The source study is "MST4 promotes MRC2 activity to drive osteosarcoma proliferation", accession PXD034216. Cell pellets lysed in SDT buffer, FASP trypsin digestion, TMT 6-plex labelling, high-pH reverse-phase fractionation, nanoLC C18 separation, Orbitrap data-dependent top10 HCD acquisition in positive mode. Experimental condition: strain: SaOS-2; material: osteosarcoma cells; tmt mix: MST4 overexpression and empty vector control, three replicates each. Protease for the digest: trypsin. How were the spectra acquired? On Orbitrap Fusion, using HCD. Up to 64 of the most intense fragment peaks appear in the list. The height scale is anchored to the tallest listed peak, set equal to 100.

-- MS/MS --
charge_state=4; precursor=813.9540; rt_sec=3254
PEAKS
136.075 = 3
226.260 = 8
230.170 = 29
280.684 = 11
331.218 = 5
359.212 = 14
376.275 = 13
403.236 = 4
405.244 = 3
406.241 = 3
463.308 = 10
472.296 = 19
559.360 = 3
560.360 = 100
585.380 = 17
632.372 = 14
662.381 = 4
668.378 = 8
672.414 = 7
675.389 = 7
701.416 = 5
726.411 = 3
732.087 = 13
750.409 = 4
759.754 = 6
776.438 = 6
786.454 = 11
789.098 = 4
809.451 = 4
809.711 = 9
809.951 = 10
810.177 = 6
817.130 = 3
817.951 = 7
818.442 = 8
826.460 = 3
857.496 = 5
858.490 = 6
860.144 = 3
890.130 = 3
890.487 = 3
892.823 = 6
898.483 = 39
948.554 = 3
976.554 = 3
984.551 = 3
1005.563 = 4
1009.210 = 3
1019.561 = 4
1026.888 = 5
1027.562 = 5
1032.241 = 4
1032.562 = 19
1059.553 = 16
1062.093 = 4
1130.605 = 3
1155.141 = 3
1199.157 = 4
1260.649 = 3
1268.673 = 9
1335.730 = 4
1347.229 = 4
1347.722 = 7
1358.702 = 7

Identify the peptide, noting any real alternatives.
1) [+229.1629]-ELISNASDALDK[+229.1629]IRYESLTDPSK[+229.1629] (secure, 99%)

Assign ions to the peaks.
560.360 = y3, 898.483 = b20^3, 230.170 = intact tag, 472.296 = b2, 585.380 = b3, 1059.553 = b8, 632.372 = y12^3, 359.212 = b1, 732.087 = y15^3, 376.275 = y1, 280.684 = y3^2, 786.454 = b5, 463.308 = y2, 1268.673 = y9, 672.414 = b4, 1358.702 = b11, 1347.722 = b20^2 13C, 675.389 = y4, 858.490 = b12^2, 759.754 = b16^3, 776.438 = y5, 331.218 = a1, 857.496 = b6, 1347.229 = b20^2, 662.381 = b14^3, 1005.563 = y13^2, 809.451 = precursor-H2O^4, 860.144 = b19^3, 826.460 = b18^3, 136.075 = imm Y, 1155.141 = y16^2, 976.554 = y7, 984.551 = b14-NH3^2

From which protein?
Heat shock protein HSP 90-beta (HSP90AB1, P08238), residues 42 to 64 (other genes whose proteins hold it: 3).

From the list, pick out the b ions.
b1, b2, b3, b4, b5, b6, b8, b11, b12, b14, b16, b18, b19 and b20.